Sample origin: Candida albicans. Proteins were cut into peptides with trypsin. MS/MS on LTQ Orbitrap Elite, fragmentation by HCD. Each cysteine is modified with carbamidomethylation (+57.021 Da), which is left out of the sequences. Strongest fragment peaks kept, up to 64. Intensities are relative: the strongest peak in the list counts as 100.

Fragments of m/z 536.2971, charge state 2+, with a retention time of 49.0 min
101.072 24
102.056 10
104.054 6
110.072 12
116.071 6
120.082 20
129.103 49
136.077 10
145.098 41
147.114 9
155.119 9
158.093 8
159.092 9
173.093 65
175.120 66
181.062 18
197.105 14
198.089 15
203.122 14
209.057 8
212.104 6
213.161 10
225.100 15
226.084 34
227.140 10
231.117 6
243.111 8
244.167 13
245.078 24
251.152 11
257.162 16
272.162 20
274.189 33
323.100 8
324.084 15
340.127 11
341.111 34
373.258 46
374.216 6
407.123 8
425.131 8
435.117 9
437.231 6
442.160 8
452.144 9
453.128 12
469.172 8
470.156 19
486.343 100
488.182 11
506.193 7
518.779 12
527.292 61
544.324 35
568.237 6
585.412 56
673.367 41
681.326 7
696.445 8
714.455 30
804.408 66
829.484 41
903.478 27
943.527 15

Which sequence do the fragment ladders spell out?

With m/z 536.2971 and charge 2+, the precursor has a neutral mass of 1070.580 Da.

From the C-terminus, the y series, with water plus one proton (19.018) as its origin:
y1 175.120: +156.102 = R
y2 274.189: +99.069 = V
y3 373.258: +99.069 = V
y4 486.343: +113.085 = L/I
y5 585.412: +99.069 = V
y6 714.455: +129.043 = E
y7 829.484: +115.029 = D
y8 943.527: +114.043 = N
From the last y ion to the whole peptide (MH+): 128.06 = Q

We match the spectrum to QNDEVLVVR, calculated mass 1070.572 Da. The mass differences alone cannot distinguish L from I.

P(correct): 99%
Identified fragments: y1 = 175.120; y2 = 274.189; y3 = 373.258; y4 = 486.343; y5 = 585.412; y6 = 714.455; y7 = 829.484; y8 = 943.527; b2 = 243.111; y1-NH3 = 158.093; y2-NH3 = 257.162; y6-H2O = 696.445; b2-H2O = 225.100; b2-NH3 = 226.084; b3-H2O = 340.127; b3-NH3 = 341.111; b4-H2O = 469.172; b4-NH3 = 470.156; b5-H2O = 568.237; b6-H2O = 681.326; a1 = 101.072; p-H2O++ = 527.292; internal-VL = 213.161; internal-DE = 245.078; imm(E) = 102.056